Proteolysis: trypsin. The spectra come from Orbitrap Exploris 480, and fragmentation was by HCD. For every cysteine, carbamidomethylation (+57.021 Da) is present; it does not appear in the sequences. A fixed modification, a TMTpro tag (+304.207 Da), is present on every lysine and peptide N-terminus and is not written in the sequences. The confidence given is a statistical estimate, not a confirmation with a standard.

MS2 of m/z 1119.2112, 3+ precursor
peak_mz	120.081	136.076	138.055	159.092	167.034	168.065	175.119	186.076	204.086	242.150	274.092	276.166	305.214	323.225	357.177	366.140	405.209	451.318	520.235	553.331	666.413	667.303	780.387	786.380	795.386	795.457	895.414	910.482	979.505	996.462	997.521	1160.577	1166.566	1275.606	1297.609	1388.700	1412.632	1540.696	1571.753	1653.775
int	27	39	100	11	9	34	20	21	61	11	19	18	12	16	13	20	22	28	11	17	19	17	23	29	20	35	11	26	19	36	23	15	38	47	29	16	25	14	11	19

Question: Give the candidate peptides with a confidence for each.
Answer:
  FTLEDSYDLNSILQDMGITDIFDETR: 0.99

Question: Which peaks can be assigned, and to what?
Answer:
120.081  imm F
136.076  imm Y
175.119  y1
242.150  internal LQ
276.166  y2
305.214  whole tag
357.177  internal LQD
405.209  y3
520.235  y4
553.331  b2
666.413  b3
667.303  y5
780.387  y6
795.457  b4
895.414  y7
910.482  b5
979.505  b6-H2O
996.462  y8
997.521  b6
1160.577  b7
1166.566  y10
1275.606  b8
1297.609  y11
1388.700  b9
1412.632  y12
1540.696  y13
1571.753  b11-H2O
1653.775  y14

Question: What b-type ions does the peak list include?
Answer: b2, b3, b4, b5, b6, b7, b8 and b9.

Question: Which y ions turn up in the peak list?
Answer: y1, y2, y3, y4, y5, y6, y7, y8, y10, y11, y12, y13 and y14.

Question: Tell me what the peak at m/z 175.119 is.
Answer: Ion: y1. m/z: 175.119. Corresponds to the last residue (R), charge 1+.

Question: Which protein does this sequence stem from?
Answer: Serpin B12 (SERPINB12, Q96P63), residues 302 to 327.